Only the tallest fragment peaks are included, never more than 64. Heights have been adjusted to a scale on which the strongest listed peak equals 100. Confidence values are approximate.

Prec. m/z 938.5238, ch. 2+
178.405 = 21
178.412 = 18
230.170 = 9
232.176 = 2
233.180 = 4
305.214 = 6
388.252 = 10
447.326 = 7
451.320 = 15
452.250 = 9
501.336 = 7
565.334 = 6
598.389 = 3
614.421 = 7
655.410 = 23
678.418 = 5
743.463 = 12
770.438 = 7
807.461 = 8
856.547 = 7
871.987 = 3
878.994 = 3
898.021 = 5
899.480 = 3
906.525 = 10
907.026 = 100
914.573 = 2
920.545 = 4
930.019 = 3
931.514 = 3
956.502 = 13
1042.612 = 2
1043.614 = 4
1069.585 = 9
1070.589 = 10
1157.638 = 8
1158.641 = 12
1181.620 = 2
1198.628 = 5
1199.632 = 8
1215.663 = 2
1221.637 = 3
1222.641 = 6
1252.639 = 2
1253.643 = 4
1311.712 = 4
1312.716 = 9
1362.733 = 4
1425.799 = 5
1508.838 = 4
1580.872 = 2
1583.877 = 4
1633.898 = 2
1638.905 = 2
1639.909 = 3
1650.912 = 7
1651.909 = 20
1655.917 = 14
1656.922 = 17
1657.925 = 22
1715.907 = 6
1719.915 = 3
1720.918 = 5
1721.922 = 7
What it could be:
1. [TMTpro]-M[Oxidation]ILELGEDGFK[TMTpro] (firm)
Mods: a TMTpro tag on the N-terminus, oxidation on M1 and a TMTpro tag on K11 | Chemical formula: C72[13C]14H140N14[15N]4O25S | Calculated mass: 1875.0309 Da | Mass error: +1.2 ppm | Bond coverage: 10 of 10 | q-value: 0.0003 | Protein: Mitochondrial genome maintenance exonuclease 1 (MGME1, Q9BQP7) | Protein positions: 156-166 | Taxon: Homo sapiens | Measured neutral mass: 1875.033 Da
Matched peaks:
178.405 = 21 = unassigned
178.412 = 18 = unassigned
230.170 = 9 = unassigned
232.176 = 2 = unassigned
233.180 = 4 = unassigned
305.214 = 6 = whole tag
388.252 = 10 = unassigned
447.326 = 7 = unassigned
451.320 = 15 = y1
452.250 = 9 = b1
501.336 = 7 = b2-CH4SO
565.334 = 6 = b2
598.389 = 3 = y2
614.421 = 7 = b3-CH4SO
655.410 = 23 = y3
678.418 = 5 = b3
743.463 = 12 = b4-CH4SO
770.438 = 7 = y4
807.461 = 8 = b4
856.547 = 7 = b5-CH4SO
871.987 = 3 = unassigned
878.994 = 3 = unassigned
898.021 = 5 = unassigned
899.480 = 3 = y5
906.525 = 10 = prec-CH4SO^2
907.026 = 100 = unassigned
914.573 = 2 = unassigned
920.545 = 4 = b5
930.019 = 3 = unassigned
931.514 = 3 = unassigned
956.502 = 13 = y6
1042.612 = 2 = b7-CH4SO
1043.614 = 4 = unassigned
1069.585 = 9 = y7
1070.589 = 10 = y7 iso1
1157.638 = 8 = b8-CH4SO
1158.641 = 12 = unassigned
1181.620 = 2 = unassigned
1198.628 = 5 = y8
1199.632 = 8 = unassigned
1215.663 = 2 = unassigned
1221.637 = 3 = b8
1222.641 = 6 = unassigned
1252.639 = 2 = unassigned
1253.643 = 4 = unassigned
1311.712 = 4 = y9
1312.716 = 9 = unassigned
1362.733 = 4 = unassigned
1425.799 = 5 = unassigned
1508.838 = 4 = unassigned
1580.872 = 2 = unassigned
1583.877 = 4 = unassigned
1633.898 = 2 = unassigned
1638.905 = 2 = unassigned
1639.909 = 3 = unassigned
1650.912 = 7 = unassigned
1651.909 = 20 = unassigned
1655.917 = 14 = unassigned
1656.922 = 17 = unassigned
1657.925 = 22 = unassigned
1715.907 = 6 = unassigned
1719.915 = 3 = unassigned
1720.918 = 5 = unassigned
1721.922 = 7 = unassigned

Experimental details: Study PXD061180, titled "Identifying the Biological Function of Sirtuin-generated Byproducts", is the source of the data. organism=Homo sapiens. The protease used was trypsin. Recorded with HCD fragmentation (instrument: Orbitrap Fusion Lumos).